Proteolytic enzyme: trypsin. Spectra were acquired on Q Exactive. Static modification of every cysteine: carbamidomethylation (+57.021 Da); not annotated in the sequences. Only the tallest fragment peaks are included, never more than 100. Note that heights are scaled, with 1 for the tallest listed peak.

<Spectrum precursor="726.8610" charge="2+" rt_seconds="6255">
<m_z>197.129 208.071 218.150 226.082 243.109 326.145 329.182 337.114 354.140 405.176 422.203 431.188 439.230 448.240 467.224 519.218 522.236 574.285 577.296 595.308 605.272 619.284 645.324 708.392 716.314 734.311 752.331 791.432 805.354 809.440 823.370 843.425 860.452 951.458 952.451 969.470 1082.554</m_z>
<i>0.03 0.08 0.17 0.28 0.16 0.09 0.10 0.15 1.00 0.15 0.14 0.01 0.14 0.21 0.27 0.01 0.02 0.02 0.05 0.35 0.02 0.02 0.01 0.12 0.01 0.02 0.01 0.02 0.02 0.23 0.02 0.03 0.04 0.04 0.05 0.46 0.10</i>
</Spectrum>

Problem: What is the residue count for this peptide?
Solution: 12 residues.

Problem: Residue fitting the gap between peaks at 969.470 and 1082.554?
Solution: The spacing comes out at 113.084. That corresponds to leucine or isoleucine (L/I), residue mass 113.084.

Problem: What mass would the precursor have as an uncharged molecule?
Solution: 1451.707 Da, where the mass equals 2 times (m/z − 1.00728).

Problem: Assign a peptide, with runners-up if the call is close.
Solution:
1. QNQICTIFTEAK: almost certain, 99%

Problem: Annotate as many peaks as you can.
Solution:
218.150  y2+
226.082  b2-NH3+
243.109  b2+
329.182  y3-H2O+
354.140  b3-NH3+
448.240  y4+
467.224  b4-NH3+
522.236  int. CTIF
577.296  y5-H2O+
595.308  y5+
708.392  y6+
791.432  y7-H2O+
809.440  y7+
951.458  y8-H2O+
952.451  y8-NH3+
969.470  y8+
1082.554  y9+